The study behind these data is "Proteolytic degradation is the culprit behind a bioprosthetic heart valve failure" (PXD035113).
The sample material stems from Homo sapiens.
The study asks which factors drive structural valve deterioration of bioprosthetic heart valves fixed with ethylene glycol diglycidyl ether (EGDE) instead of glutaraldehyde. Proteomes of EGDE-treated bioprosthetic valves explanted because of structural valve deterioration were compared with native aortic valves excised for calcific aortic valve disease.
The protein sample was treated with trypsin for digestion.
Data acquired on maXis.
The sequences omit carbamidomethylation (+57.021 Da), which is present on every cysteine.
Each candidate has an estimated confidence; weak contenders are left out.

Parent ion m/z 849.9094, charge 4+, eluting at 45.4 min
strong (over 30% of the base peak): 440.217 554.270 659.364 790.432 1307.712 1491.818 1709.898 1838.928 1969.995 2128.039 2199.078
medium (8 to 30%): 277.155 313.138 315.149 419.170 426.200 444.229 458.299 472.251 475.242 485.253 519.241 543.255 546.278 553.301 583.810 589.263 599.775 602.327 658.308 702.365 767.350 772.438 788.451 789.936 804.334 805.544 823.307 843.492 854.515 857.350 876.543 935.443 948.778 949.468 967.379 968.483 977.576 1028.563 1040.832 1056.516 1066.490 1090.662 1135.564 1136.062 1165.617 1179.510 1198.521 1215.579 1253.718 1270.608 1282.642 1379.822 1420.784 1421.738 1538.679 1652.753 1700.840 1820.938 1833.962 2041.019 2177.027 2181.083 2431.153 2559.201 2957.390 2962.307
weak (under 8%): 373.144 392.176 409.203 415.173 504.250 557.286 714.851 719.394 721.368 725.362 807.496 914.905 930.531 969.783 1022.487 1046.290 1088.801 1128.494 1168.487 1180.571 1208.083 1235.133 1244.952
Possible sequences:
1) LYYLN[Deamidated]GIECAASAMEMSAIAAHNAALLAYHR [high]
Modifications: deamidation on N5
Elemental formula: C149H230N40O45S3
Calculated mass: 3395.6101 Da
Precursor error: -0.5 ppm
Bond coverage: 24 of 30
Source protein: Prenylcysteine oxidase 1 (PCYOX1, Q9UHG3)
Position in protein: 454-484
Observed mass: 3395.608 Da
Fragment matches: {"277.16": "b2", "440.22": "b3", "475.24": "y3", "485.25": "internal-LAYH", "546.28": "y4", "553.30": "b4", "659.36": "y5", "725.36": "b6", "772.44": "y6", "789.94": "y15^2", "843.49": "y7", "948.78": "y27^3", "949.47": "b8-18", "1028.56": "y9", "1040.83": "y29^3", "1135.56": "y22^2", "1136.06": "y22^2+i", "1165.62": "y10", "1215.58": "y23^2", "1307.71": "y12", "1420.78": "y13", "1491.82": "y14", "1709.90": "y16", "1820.94": "y17-18", "1838.93": "y17", "1970.00": "y18", "2041.02": "y19", "2128.04": "y20", "2181.08": "y21-18", "2199.08": "y21", "2559.20": "y24", "2957.39": "y28"}